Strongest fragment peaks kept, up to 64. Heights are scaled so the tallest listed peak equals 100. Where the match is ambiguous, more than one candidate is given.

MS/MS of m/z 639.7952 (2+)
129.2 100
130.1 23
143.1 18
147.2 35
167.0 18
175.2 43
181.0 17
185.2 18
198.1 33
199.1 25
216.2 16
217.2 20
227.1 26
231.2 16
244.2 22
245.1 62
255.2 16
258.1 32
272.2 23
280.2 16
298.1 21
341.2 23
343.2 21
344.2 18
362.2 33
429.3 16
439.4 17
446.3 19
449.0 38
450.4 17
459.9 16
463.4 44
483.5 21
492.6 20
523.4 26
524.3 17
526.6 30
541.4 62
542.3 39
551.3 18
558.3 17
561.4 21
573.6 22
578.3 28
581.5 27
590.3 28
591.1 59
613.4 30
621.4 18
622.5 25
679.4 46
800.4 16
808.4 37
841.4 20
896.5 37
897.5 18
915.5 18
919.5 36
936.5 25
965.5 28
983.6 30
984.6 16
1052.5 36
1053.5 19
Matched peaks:
175.2,y1
613.4,y5
216.2,b2
551.3,b5
965.5,y9-98
1052.5,y10-98
198.1,b2-18
591.1,precursor-98^2
1053.5,y10-98 iso1
Interpretation: KSPS[Phospho]ADSIHTR
Reliability: 40%
Lower-ranked matches: KS[Phospho]PSADSIHTR [40%]; KSPSADSIHT[Phospho]R [10%]; KSPSADS[Phospho]IHTR [5%]
Too few site-determining ions to place the modification firmly.
Protein: Phosphatidylinositide phosphatase SAC2 (Inpp5f, Q8CDA1) | Position in protein: 940-950 | Taxon: Mus musculus | Neutral mass: 1277.576 Da

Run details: Source organism: Mus musculus. Data were collected on Orbitrap Fusion Lumos. Low-resolution MS/MS; allow 0.5 m/z on fragment masses.